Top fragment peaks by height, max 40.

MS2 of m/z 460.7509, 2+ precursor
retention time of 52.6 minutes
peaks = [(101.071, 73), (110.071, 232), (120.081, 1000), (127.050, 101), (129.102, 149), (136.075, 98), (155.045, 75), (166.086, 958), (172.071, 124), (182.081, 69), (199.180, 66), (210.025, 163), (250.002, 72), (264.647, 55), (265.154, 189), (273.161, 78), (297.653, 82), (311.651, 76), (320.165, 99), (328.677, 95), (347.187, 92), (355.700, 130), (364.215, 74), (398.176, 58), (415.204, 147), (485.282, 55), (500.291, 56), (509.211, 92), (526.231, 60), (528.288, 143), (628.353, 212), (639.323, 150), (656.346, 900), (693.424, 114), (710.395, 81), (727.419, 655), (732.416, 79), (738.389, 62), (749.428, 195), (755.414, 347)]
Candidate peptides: {"GNSRIQVF": "firm"}
Mods: none | Mass error: -0.3 ppm | Residues the ladder does not order: G1-N2, S3-R4
Annotated peaks: immonium Q = 101.07; immonium F = 120.08; b2-NH3 = 155.05; y1 = 166.09; b2 = 172.07; b5++ = 264.65; y2 = 265.15; b6-NH3++ = 320.17; b6++ = 328.68; b4-NH3 = 398.18; b4 = 415.20; internal-SRIQ = 485.28; a5 = 500.29; b5 = 528.29; a6 = 628.35; b6-NH3 = 639.32; b6 = 656.35; a7 = 727.42; b7-NH3 = 738.39; y6 = 749.43; b7 = 755.41

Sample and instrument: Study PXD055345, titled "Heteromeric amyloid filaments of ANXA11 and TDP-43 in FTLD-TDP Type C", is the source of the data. Species sampled: Homo sapiens. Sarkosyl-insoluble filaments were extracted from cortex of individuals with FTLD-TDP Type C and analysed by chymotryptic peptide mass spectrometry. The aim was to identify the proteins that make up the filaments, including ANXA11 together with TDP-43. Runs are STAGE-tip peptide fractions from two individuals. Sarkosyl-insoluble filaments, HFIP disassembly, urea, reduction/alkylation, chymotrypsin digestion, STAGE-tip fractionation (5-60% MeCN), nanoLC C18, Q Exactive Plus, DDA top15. Conditions of this sample: material: prefrontal cortex, sarkosyl-insoluble filament extract; clinical group: FTLD-TDP type C; extract: sarkosyl-insoluble, chymotrypsin digest; fraction: 3. Digested with chymotrypsin. Fragmentation: HCD; instrument: Q Exactive Plus.